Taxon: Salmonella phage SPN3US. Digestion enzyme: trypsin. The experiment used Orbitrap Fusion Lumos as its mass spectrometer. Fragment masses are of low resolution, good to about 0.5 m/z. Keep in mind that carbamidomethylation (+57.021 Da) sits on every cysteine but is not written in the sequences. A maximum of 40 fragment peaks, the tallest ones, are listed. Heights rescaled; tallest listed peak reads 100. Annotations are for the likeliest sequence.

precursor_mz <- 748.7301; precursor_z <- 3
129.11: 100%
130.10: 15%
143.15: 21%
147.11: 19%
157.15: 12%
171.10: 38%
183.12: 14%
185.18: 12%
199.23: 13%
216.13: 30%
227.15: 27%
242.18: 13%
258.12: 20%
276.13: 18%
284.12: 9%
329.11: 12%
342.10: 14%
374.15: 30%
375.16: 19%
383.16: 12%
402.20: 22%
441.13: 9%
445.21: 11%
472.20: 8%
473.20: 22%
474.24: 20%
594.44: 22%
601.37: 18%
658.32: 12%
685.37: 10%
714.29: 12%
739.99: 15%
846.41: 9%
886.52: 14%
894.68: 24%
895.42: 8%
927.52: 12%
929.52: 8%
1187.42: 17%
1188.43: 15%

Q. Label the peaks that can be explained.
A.
147.11: y1
276.13: y2
375.16: y3
474.24: y4
374.15: y7++
846.41: y8
1187.42: y11
594.44: y11++
658.32: y12++
894.68: y16++
171.10: b2
242.18: b3
329.11: b4
342.10: b7++
929.52: b9
129.11: y1-H2O
258.12: y2-H2O
143.15: a2
1188.43: y11 13C

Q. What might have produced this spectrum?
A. VAASKPEFVKPEDVSADVVEK (0.99)

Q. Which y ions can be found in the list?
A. y1, y2, y3, y4, y7, y8, y11, y12 and y16.

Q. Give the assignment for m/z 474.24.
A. The signal at m/z 474.24 corresponds to y4, namely the last 4 residues (VVEK), charge 1+.

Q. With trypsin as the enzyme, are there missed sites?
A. Zero missed sites.